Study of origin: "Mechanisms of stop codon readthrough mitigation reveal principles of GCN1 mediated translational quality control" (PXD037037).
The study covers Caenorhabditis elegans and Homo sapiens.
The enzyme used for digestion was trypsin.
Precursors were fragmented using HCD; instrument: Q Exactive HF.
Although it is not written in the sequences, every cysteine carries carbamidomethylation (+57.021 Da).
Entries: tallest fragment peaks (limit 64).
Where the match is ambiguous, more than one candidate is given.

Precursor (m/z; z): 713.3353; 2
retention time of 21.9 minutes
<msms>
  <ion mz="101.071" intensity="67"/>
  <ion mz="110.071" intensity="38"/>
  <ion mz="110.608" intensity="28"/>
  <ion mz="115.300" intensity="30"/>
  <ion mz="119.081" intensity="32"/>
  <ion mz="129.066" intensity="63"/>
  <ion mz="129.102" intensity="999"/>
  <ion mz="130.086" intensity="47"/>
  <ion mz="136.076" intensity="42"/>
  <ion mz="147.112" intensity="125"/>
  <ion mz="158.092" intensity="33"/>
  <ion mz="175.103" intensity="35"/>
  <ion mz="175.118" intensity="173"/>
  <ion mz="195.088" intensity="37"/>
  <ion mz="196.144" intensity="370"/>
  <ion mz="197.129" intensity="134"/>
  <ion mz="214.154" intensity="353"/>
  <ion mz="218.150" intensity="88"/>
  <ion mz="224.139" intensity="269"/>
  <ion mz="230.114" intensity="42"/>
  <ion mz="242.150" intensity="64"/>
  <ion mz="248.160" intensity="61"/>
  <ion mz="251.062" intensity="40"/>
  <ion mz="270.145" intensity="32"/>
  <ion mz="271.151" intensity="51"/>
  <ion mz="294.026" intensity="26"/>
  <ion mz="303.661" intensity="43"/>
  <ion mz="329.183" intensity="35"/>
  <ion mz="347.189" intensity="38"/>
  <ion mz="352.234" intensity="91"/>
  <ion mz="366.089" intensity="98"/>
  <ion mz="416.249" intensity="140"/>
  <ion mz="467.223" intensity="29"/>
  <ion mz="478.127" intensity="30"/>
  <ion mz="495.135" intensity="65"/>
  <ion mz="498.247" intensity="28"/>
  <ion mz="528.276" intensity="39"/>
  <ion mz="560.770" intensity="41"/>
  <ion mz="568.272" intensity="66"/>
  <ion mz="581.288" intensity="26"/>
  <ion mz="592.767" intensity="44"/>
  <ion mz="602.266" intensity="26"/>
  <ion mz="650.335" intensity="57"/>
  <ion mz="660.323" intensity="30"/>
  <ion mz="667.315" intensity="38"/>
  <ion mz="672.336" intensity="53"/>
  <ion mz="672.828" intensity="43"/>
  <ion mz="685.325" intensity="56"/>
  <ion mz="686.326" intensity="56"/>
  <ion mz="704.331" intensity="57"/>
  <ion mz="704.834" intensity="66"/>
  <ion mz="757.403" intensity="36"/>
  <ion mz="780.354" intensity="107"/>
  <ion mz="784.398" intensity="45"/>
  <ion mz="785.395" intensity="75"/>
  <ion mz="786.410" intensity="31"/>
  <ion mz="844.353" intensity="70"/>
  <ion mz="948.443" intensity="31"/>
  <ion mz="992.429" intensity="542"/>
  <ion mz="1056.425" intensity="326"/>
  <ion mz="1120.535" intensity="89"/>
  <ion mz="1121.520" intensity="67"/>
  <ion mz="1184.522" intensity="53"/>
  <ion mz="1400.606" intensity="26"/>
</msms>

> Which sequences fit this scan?
QIKPDM(ox)ETYER
Conf.: 99%
Other candidates: none

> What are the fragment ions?
- y1, 175.118
- y3, 467.223
- y4, 568.272
- y6, 844.353
- y8, 1056.425
- y9, 1184.522
- y9²⁺, 592.767
- b2, 242.150
- y1-NH3, 158.092
- y6-CH4SO, 780.354
- y8-CH4SO, 992.429
- y9-CH4SO²⁺, 560.770
- b2-H2O, 224.139
- b3-H2O, 352.234
- a1, 101.071
- a2, 214.154
- precursor-H2O²⁺, 704.331
- imm(Y), 136.076
- precursor-H2O²⁺ isotope, 704.834

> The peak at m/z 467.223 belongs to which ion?
The peak at m/z 467.223 is assigned to y3, which represents the last 3 residues (YER), charge 1+.

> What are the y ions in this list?
y1, y3, y4, y6, y8 and y9.

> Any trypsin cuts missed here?
Count: 0.